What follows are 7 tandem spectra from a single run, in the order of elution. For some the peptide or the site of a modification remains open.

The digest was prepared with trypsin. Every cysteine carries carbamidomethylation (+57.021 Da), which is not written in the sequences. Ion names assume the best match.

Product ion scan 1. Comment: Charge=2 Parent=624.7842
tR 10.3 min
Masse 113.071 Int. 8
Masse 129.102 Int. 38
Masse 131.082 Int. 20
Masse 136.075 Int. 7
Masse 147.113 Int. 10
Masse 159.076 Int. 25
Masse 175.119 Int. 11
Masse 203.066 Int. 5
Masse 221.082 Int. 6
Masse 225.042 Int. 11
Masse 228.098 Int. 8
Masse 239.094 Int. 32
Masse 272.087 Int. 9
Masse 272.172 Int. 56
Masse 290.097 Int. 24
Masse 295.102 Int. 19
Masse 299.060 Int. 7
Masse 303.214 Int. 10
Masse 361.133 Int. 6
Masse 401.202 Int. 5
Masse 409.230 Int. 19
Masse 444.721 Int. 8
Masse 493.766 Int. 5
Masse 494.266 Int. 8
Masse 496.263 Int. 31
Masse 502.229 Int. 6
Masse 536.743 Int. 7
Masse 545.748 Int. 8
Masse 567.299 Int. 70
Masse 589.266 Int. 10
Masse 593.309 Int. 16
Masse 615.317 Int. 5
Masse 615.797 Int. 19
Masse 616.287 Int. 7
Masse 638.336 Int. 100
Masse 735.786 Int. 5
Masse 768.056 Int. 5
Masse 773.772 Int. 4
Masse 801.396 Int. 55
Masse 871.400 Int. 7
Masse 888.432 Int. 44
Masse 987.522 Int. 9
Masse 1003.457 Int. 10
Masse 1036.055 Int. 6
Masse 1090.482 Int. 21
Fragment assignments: y1 +R = 175.119 | y2 +P = 272.172 | y4 +AH[+15.9949] = 496.263 | y5 +A = 567.299 | y6 +A = 638.336 | y7 +Y = 801.396 | y7²⁺ = 401.202 | y8 +S = 888.432 | y8²⁺ = 444.721 | y9 +D = 1003.457 | y9²⁺ = 502.229 | y10 +S = 1090.482 | y10²⁺ = 545.748 | y11²⁺ +S = 589.266 | b2 +AS = 159.076 | b4 +SD = 361.133 | y8-NH3 = 871.400 | y10-H2O²⁺ = 536.743 | b3-H2O = 228.098 | a2 = 131.082 | SD internal = 203.066 | SSD-H2O internal = 272.087 | SSD internal = 290.097 | imm. Y = 136.075
Proposed peptides:
1. ASSDSYAAAH[+15.9949]PR (0.35)

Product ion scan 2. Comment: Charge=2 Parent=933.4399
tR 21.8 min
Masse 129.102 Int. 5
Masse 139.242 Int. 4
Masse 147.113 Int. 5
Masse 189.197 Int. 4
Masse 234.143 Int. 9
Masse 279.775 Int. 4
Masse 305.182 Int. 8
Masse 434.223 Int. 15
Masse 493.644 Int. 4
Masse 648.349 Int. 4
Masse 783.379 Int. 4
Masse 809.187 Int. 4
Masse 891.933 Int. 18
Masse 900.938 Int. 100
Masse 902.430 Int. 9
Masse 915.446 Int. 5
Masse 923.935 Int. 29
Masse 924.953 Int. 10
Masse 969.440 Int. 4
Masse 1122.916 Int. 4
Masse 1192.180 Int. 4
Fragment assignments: y1 +K = 147.113 | y2 +S = 234.143 | y3 +A = 305.182 | y4 +E = 434.223 | y6 +TI = 648.349 | b7 = 783.379 | b9 +GE = 969.440 | y1-H2O = 129.102 | parent-CH4SO²⁺ = 900.938 | parent-H2O²⁺ = 923.935
Proposed peptides:
1. EGRNPQTGETM[+15.9949]TIEASK isolated at M+1 (0.90)

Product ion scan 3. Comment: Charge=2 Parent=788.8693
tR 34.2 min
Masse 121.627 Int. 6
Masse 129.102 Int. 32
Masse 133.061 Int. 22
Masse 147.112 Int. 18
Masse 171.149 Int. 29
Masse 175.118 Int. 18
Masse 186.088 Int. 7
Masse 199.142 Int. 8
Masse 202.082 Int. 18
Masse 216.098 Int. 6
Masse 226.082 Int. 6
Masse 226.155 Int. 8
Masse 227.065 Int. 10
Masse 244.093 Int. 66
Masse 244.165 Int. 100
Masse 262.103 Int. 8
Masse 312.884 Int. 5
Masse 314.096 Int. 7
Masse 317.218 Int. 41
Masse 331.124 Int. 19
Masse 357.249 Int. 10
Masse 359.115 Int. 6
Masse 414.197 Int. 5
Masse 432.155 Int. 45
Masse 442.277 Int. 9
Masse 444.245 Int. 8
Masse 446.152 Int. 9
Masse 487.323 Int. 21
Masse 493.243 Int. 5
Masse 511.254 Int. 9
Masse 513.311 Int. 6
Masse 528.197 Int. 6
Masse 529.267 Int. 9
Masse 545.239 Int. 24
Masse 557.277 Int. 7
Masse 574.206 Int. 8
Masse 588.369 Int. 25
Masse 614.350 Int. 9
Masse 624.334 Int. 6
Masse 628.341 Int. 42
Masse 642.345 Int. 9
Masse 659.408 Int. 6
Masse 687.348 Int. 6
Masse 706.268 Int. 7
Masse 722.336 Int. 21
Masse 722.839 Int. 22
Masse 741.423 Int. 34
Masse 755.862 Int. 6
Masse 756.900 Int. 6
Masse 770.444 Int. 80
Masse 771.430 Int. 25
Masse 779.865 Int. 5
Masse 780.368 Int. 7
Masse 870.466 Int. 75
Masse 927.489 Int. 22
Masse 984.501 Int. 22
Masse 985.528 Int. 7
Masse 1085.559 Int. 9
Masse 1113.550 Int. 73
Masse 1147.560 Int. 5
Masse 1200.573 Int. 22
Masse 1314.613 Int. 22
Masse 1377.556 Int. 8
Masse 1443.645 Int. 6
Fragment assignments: y1 +N = 133.061 | y2 +E = 262.103 | y7 = 706.268 | b2 +VV = 199.142 | b4 +SR = 442.277 | b5 +A = 513.311 | b6 +D = 628.341 | b7 +L = 741.423 | b8 +E = 870.466 | b9 +G = 927.489 | b10 +G = 984.501 | b11 +E = 1113.550 | b11²⁺ = 557.277 | b12 +S = 1200.573 | b13 +N = 1314.613 | b14 +E = 1443.645 | b14²⁺ = 722.336 | y2-H2O = 244.093 | y3-NH3 = 359.115 | y4-NH3 = 446.152 | y5-H2O = 574.206 | a2 = 171.149 | a11 = 1085.559 | SN internal = 202.082 | ESN internal = 331.124 | b14²⁺+i = 722.839
Proposed peptides:
1. VVSRADLEGGESNEN isolated at M+1 (0.99)

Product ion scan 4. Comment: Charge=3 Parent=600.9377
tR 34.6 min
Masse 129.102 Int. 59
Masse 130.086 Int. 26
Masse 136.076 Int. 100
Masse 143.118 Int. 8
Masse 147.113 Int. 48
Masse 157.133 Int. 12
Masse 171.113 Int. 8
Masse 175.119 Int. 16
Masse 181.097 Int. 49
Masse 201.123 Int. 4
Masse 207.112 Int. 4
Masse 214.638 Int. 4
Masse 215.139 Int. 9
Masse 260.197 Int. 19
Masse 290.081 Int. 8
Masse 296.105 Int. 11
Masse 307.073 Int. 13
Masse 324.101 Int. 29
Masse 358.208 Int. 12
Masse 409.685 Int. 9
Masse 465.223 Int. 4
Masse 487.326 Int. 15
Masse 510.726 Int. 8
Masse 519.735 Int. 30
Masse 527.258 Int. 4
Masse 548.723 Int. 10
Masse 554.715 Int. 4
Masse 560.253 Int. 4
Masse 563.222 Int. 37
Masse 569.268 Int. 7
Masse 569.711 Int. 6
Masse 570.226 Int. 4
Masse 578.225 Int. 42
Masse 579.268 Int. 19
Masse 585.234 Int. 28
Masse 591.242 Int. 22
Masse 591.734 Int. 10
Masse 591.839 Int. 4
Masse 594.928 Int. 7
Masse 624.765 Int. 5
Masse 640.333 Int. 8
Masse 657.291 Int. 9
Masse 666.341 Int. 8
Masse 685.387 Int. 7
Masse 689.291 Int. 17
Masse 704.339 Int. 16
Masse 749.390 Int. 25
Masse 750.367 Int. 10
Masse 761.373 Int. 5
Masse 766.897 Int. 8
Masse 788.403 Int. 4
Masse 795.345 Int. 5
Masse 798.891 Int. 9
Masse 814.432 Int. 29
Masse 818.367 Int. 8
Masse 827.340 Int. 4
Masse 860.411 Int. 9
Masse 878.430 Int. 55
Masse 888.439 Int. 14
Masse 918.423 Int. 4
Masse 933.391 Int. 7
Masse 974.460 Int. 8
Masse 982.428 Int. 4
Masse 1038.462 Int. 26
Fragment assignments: y1 +K = 147.113 | y6 = 818.367 | y6²⁺ = 409.685 | y7 +D = 933.391 | y8²⁺ +Y = 548.723 | b6 = 704.339 | b8 +YD = 982.428 | b9²⁺ +H = 560.253 | b10²⁺ +E = 624.765 | b11²⁺ +E = 689.291 | b13²⁺ +FE = 827.340 | y1-H2O = 129.102 | y1-NH3 = 130.086 | b5-CH4SO = 527.258 | b8-CH4SO = 918.423 | parent-CH4SO³⁺ = 579.268 | parent-NH3³⁺ = 594.928 | imm. Y = 136.076
Proposed peptides:
1. RM[+15.9949]TEGIYDHEEFEK isolated at M+1 (0.99)

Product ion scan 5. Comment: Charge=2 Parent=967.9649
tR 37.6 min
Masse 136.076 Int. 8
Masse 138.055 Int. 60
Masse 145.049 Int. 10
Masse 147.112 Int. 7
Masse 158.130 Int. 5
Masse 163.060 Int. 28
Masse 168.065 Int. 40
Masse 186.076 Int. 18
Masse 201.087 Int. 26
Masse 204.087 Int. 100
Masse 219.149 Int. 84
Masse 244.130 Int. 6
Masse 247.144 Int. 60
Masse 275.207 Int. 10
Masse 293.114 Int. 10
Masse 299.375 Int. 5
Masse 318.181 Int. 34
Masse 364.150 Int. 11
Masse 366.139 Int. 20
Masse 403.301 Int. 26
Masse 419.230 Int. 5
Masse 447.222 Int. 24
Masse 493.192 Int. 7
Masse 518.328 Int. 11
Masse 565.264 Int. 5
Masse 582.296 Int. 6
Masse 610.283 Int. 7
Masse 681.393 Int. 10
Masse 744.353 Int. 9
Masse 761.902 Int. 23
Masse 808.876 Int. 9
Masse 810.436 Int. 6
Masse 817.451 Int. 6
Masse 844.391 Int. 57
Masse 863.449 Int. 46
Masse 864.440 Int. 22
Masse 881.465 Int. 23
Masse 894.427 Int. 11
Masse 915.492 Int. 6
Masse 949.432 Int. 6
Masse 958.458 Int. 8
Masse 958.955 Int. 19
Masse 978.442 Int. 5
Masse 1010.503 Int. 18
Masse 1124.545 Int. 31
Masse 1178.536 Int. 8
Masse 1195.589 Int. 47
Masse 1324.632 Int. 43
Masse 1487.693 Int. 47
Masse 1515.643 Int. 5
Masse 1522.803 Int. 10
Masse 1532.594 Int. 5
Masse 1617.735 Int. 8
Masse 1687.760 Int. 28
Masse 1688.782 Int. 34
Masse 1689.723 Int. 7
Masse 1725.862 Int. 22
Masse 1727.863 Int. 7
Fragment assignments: y1 +K = 147.112 | y2 +K = 275.207 | y3 +K = 403.301 | y4 +D = 518.328 | y5 +Y = 681.393 | y6 +E = 810.436 | y7 +A = 881.465 | y8 +E = 1010.503 | y9 +N = 1124.545 | y10 +A = 1195.589 | y11 +E = 1324.632 | y12 +Y = 1487.693 | y12²⁺ = 744.353 | y13²⁺ +E = 808.876 | y14 +A = 1687.760 | y14²⁺ = 844.391 | b2 +FV = 247.144 | b3 +A = 318.181 | b4 +E = 447.222 | b5 +Y = 610.283 | y7-H2O = 863.449 | y7-NH3 = 864.440 | a2 = 219.149 | a4 = 419.230 | parent-H2O²⁺ = 958.458 | parent-NH3²⁺ = 958.955 | AE internal = 201.087 | DK internal = 244.130 | EY internal = 293.114 | AEY internal = 364.150 | AEYE internal = 493.192 | imm. Y = 136.076
Proposed peptides:
1. FVAEYEANEAEYDKKK isolated at M+1 (0.99)

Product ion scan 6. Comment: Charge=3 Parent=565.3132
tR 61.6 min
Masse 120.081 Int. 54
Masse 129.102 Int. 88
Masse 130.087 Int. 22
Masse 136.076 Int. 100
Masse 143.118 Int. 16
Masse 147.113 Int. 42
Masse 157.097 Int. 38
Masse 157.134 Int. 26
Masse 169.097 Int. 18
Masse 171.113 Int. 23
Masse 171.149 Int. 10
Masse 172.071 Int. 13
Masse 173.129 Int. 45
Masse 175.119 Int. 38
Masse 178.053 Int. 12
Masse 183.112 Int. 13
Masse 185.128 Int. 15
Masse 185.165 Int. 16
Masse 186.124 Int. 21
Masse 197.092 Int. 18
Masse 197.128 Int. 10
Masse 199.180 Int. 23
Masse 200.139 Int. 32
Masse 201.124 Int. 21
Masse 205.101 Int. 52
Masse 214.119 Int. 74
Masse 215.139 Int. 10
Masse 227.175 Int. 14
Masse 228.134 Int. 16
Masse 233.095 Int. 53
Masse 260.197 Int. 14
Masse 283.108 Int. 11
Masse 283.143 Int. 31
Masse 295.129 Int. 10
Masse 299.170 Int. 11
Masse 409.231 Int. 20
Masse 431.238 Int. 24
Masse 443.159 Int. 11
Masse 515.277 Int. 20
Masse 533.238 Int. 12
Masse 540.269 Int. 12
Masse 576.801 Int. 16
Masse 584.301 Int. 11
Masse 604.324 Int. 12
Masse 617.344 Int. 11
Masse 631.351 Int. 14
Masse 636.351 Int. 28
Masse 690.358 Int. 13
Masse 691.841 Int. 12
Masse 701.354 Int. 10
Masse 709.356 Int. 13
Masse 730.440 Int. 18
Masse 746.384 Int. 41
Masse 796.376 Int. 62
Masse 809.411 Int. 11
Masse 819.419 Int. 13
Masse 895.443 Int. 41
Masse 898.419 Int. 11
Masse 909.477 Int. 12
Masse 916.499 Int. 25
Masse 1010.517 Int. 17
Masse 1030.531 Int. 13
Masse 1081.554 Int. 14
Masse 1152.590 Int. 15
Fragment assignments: y1 +K = 147.113 | y5 = 709.356 | y7 +TV = 909.477 | y8 +T = 1010.517 | y9 +A = 1081.554 | y10 +A = 1152.590 | y10²⁺ = 576.801 | y12²⁺ +NI = 690.358 | b2 +VN = 214.119 | y1-H2O = 129.102 | y1-NH3 = 130.087 | b2-NH3 = 197.092 | a2 = 186.124 | NIA internal = 299.170 | imm. Y = 136.076
Proposed peptides:
1. VNVNIAATTVENYRK isolated at M+2 (0.99)

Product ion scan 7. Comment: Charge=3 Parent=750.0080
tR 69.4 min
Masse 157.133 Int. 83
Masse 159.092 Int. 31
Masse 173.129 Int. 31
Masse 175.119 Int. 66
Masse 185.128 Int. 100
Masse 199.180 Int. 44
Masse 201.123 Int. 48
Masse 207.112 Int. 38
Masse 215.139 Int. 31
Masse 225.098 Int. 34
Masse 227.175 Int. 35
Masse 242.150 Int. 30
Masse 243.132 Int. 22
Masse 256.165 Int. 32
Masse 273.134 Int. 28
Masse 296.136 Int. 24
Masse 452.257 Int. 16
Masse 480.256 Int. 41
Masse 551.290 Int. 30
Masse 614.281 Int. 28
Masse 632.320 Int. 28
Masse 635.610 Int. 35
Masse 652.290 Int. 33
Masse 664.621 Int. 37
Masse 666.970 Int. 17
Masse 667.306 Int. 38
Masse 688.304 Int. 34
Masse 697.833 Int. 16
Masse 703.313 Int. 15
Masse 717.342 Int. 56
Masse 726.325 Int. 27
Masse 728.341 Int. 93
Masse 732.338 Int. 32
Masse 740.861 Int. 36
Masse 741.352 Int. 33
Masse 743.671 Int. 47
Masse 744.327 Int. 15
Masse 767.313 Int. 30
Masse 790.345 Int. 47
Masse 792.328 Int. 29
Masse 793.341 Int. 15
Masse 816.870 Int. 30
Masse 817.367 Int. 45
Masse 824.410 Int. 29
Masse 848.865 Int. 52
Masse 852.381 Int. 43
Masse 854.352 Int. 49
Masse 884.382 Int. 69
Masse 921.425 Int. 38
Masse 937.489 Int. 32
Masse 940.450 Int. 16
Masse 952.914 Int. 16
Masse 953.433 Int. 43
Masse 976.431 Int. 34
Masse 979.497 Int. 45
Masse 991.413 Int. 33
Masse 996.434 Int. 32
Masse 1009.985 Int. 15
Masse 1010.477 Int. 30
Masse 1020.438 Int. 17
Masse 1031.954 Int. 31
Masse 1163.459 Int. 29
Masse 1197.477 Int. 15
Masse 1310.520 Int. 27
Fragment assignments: y1 +R = 175.119 | y5 = 652.290 | y6 +D = 767.313 | y7 +S = 854.352 | y8 +H = 991.413 | y10 +GD = 1163.459 | y11 +F = 1310.520 | y13²⁺ +CI = 792.328 | y14²⁺ +L = 848.865 | y15²⁺ +A = 884.382 | y16²⁺ +H = 952.914 | y17²⁺ +S = 996.434 | y17³⁺ = 664.621 | y18²⁺ +A = 1031.954 | y18³⁺ = 688.304 | b2 +AL = 185.128 | b3 +A = 256.165 | b5 +SH = 480.256 | b6 +A = 551.290 | b8 +LC = 824.410 | b9 +I = 937.489 | b14²⁺ = 740.861 | b17²⁺ +DVM[+15.9949] = 921.425 | y12-H2O²⁺ = 703.313 | y14-CH4SO²⁺ = 816.870 | y15-CH4SO²⁺ = 852.381 | a2 = 157.133 | parent-CH4SO³⁺ = 728.341 | parent-H2O³⁺ = 743.671 | SH internal = 225.098 | ASH internal = 296.136 | y14-CH4SO²⁺+i = 817.367
Proposed peptides:
1. ALASHALCIFGDHSDVM[+15.9949]ACR isolated at M+1 (0.99)